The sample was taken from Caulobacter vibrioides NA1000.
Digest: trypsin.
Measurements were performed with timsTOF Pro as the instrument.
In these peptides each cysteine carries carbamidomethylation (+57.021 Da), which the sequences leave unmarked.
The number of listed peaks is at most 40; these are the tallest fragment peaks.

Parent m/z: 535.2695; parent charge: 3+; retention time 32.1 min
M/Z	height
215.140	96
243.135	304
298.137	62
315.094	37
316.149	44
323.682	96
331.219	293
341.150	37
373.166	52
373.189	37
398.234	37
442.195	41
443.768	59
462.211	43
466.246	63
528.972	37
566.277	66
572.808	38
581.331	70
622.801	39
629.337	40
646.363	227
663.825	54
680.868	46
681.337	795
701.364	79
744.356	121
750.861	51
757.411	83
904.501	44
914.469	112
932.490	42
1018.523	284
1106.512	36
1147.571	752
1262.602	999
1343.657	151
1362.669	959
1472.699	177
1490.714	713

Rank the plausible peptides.
LEVDESGLDSLDRR
Conf.: confident

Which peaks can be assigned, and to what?
215.140 a2; 243.135 b2; 316.149 internal-LDS; 323.682 y5^2+; 331.219 y2; 466.246 y8^2+; 622.801 y11-18^2+; 629.337 y5-17; 646.363 y5; 681.337 y12^2+; 744.356 y6-17; 914.469 y8-17; 1018.523 y9; 1147.571 y10; 1262.602 y11; 1343.657 y12-18; 1472.699 y13-18; 1490.714 y13

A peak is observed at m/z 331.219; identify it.
m/z 331.219: y2, the last 2 residues (RR), charge 1+.

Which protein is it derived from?
Holliday junction branch migration complex subunit RuvB (ruvB, B8H454), residues 252 to 265.

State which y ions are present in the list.
y2, y5, y8, y9, y10, y11, y12 and y13.